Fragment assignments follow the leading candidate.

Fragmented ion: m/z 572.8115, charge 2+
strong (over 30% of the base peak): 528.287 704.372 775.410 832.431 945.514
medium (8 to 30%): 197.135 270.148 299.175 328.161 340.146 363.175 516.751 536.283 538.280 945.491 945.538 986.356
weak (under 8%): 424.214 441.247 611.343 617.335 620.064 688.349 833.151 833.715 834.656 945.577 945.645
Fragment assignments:
536.28,y4
704.37,y6
775.41,y7
832.43,y8
945.51,y9
441.25,b5
528.29,y10-H2O^2
Top hit: AQLGAPAPYTR
Match probability: 0.99
PTMs: none
Matched intensity: 62%
Bond coverage: 5 of 10
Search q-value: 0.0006
Source protein: Cytochrome b-c1 complex subunit 7 (CHLRE_06g262700v5, A8HX89)
Protein positions: 109-119
Taxon: Chlamydomonas reinhardtii
Measured neutral mass: 1143.608 Da
Order not fixed by the main ion series: A1-Q2, P6-A7, P8-R11

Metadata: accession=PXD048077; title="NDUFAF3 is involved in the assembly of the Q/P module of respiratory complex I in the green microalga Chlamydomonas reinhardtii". Material from Chlamydomonas reinhardtii was analysed. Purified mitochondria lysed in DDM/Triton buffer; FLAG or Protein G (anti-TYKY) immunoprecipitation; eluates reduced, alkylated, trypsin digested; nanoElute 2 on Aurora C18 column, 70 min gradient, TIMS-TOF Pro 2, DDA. Experimental condition: material: purified mitochondria; extract: immunoprecipitation eluate. Protease: trypsin. Mass spectrometer used: Q Exactive.